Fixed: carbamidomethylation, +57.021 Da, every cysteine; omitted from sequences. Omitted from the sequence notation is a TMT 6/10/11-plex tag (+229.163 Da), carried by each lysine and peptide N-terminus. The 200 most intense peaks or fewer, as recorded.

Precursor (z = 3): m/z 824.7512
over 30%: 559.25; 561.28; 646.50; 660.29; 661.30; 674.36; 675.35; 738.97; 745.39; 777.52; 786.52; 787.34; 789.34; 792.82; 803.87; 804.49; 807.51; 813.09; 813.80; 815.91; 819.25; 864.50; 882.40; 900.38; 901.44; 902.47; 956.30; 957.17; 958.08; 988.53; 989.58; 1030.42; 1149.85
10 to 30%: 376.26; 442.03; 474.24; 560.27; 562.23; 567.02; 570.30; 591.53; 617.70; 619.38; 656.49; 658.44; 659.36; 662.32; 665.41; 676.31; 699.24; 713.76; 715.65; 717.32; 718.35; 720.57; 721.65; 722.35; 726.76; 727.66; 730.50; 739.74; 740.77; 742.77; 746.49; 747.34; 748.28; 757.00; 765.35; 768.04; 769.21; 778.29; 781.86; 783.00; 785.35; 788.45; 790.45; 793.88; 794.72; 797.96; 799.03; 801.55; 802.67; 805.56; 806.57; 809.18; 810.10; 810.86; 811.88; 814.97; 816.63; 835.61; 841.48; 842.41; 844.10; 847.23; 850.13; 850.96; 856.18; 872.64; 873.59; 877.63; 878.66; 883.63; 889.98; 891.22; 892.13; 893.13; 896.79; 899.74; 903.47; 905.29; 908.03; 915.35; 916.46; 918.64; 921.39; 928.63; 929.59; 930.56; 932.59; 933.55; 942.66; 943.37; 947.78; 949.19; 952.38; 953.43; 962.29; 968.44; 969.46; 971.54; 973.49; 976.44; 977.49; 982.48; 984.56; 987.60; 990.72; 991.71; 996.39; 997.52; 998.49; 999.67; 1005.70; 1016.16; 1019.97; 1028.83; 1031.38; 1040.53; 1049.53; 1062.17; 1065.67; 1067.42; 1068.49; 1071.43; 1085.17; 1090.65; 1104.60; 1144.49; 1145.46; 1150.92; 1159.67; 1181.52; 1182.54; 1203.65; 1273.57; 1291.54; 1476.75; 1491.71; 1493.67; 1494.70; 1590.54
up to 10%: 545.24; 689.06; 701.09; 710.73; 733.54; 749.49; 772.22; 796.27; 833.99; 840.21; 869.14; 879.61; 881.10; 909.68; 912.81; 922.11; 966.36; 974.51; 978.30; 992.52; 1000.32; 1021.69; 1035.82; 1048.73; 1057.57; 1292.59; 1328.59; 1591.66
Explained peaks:
y4	474.24
y5 +S	561.28
y6 +L	674.36
y7 +A	745.39
y8 +H	882.40
y11 +NAN	1181.52
y12 +F	1328.59
y15^2+ +DEN	844.10
y16^2+ +Q	908.03
y19^2+ +TDV	1065.67
b3 +LTD	559.25
b4 +V	658.44
b6 +QD	901.44
b7 +E	1030.42
b8 +N	1144.49
b9 +F	1291.54
b11 +NA	1476.75
b11^2+	738.97
b13^2+ +NH	864.50
b14^2+ +A	900.38
b15^2+ +L	956.30
b18^2+ +SGL	1085.17
b19^2+ +E	1149.85
b9-H2O	1273.57
y14^2+ or b5	786.52
b3 isotope	560.27
y5 isotope	562.23
b4 isotope	659.36
y7 isotope	746.49
b6 isotope	902.47
b8 isotope	1145.46
y11 isotope	1182.54
b9 isotope	1292.59
First choice: LTDVQDENFNANHALSGLER, confident, 99%
PTMs: only the fixed ones
Molecular formula: C102[13C]4H167N30[15N]O37
Calculated mass: 2471.2244 Da
Precursor mass error: +3.0 ppm
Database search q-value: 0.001
Source protein: Laminin subunit beta-2 (LAMB2, P55268)
Position in protein: 1283-1302
Measured neutral mass: 2471.232 Da
Specificity: one end was not made by the enzyme
Stretches of unproven order: T2-D3, N10-A11, G17-L18

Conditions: The sample under study is from Homo sapiens. Protein cleavage by trypsin. The mass spectrometer used was Orbitrap Fusion, with CID as the fragmentation method. Fragment masses are of low resolution, good to about 0.5 m/z.